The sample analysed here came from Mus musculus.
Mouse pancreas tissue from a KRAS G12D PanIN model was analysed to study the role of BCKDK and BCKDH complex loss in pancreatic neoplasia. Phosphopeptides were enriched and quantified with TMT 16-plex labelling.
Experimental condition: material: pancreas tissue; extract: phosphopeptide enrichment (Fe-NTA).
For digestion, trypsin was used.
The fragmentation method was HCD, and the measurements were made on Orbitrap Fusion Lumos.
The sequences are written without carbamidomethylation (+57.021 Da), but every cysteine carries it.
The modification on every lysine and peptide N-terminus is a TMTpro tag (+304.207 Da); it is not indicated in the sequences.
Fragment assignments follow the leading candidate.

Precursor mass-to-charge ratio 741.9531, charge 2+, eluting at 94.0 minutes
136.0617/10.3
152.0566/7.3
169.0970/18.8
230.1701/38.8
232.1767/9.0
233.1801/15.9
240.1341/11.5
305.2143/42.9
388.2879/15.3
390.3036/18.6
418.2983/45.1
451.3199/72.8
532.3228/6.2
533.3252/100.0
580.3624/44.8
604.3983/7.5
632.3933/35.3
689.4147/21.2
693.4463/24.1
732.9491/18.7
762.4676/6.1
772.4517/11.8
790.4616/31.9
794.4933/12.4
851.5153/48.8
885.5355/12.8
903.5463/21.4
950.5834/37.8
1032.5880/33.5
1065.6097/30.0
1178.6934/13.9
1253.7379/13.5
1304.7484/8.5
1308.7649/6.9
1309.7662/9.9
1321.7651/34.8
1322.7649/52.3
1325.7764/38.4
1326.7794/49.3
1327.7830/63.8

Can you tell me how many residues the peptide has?
Length: 8 residues.

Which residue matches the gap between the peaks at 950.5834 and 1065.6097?
Taking the difference yields 115.0263, in agreement with aspartate (D), residue mass 115.0269.

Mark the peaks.
- y1 +K, 451.3199
- y2 +E, 580.3624
- y3 +I, 693.4463
- y4 +T, 794.4933
- y5 +G, 851.5153
- y6 +V, 950.5834
- y7 +D, 1065.6097
- b1 +L, 418.2983
- b2 +D, 533.3252
- b3 +V, 632.3933
- b4 +G, 689.4147
- b5 +T, 790.4616
- b6 +I, 903.5463
- b7 +E, 1032.5880
- b5-H2O, 772.4517
- b6-H2O, 885.5355
- a1, 390.3036
- a3, 604.3983
- a5, 762.4676
- prec-H2O 2+, 732.9491
- tag ion, 305.2143

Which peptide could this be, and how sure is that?
LDVGTIEK, 0.99

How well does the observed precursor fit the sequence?
The m/z should be 741.9548 in theory, so the error is -2.3 ppm.

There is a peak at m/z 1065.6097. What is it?
At m/z 1065.6097 the ion is y7, which denotes the last 7 residues (DVGTIEK), charge 1+.